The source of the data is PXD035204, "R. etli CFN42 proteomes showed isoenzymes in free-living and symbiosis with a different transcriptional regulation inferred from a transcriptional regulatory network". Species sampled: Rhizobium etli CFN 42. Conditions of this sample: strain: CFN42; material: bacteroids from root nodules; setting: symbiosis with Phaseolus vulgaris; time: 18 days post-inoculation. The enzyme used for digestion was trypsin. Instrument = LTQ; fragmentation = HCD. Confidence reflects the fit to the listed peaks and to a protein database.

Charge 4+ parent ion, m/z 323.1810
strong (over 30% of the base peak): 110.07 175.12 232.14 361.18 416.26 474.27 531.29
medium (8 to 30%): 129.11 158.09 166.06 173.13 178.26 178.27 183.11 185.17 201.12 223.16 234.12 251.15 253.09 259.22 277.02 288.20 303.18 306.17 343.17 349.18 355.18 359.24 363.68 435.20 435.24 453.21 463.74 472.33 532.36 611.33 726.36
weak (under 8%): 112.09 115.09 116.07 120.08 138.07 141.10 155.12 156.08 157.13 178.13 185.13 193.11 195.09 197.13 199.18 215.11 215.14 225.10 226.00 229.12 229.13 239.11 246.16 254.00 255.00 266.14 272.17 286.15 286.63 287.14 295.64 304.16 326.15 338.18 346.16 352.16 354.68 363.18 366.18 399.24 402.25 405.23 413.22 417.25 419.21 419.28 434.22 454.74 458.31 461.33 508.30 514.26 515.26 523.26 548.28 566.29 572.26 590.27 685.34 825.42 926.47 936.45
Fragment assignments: y1 +R at 175.12 | y2 +G at 232.14 | y3 +E at 361.18 | y4 +I at 474.27 | y5 +H at 611.33 | y5++ at 306.17 | y6 +D at 726.36 | y6++ at 363.68 | y7 +V at 825.42 | y7++ at 413.22 | y8 +T at 926.47 | y8++ at 463.74 | y9+++ +H at 355.18 | y1-NH3 at 158.09 | y2-NH3 at 215.11 | y3-H2O at 343.17 | y6-H2O++ at 354.68 | y8-H2O++ at 454.74 | y9-H2O++ at 523.26 | a2 at 199.18 | internal TV-CO at 173.13 | internal TV-H2O at 183.11 | internal TV at 201.12 | internal IH-CO at 223.16 | internal DH-CO at 225.10 | internal HT at 239.11 | internal IH at 251.15 | internal DH at 253.09 | internal HTV at 338.18 | internal VDH at 352.16 | internal DHI at 366.18 | internal HTVD at 453.21 | imm(H) at 110.07 | imm(R-NH3) at 112.09
Putative peptide: LIHTVDHIEGR (prob. 0.99)
Calculated monoisotopic mass: 1288.6888 Da
Precursor error: +4.7 ppm
Share of listed intensity explained: 55%
Bonds covered: 9 of 10
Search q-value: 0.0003
Taxon: Rhizobium etli
Precursor neutral mass: 1288.695 Da
Residues the ladder does not order: none